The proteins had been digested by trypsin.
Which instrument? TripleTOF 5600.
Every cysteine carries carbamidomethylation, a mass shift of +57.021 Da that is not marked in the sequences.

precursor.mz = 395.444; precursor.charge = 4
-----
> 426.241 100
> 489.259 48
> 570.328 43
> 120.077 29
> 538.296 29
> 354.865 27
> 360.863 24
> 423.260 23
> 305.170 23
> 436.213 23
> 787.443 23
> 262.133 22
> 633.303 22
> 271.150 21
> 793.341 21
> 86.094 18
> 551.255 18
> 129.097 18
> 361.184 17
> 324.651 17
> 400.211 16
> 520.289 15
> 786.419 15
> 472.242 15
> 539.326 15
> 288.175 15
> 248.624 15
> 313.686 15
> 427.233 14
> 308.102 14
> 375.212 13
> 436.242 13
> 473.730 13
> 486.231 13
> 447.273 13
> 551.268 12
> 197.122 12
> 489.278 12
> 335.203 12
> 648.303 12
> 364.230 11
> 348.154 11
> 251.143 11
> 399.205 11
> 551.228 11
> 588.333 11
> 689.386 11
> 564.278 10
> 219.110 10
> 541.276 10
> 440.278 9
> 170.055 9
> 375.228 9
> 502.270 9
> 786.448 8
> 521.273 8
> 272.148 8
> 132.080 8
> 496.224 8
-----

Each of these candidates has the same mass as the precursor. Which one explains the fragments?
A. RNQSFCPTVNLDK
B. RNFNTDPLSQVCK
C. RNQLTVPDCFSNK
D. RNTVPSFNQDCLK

Result: A, RNQSFCPTVNLDK. b and y ions matched to peaks: 11 for A, 3 for B, 2 for C and 1 for D.

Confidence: 99%
Fragment annotation: 86.094 [Imm-L/I] | 271.150 [b2] | 375.228 [y3] | 399.205 [b3] | 472.242 [y4-17] | 473.730 [y8(2+)] | 489.259 [y4] | 496.224 [b8(2+)] | 570.328 [y5-18] | 588.333 [y5] | 633.303 [b5] | 689.386 [y6] | 786.448 [y7] | 793.341 [b6]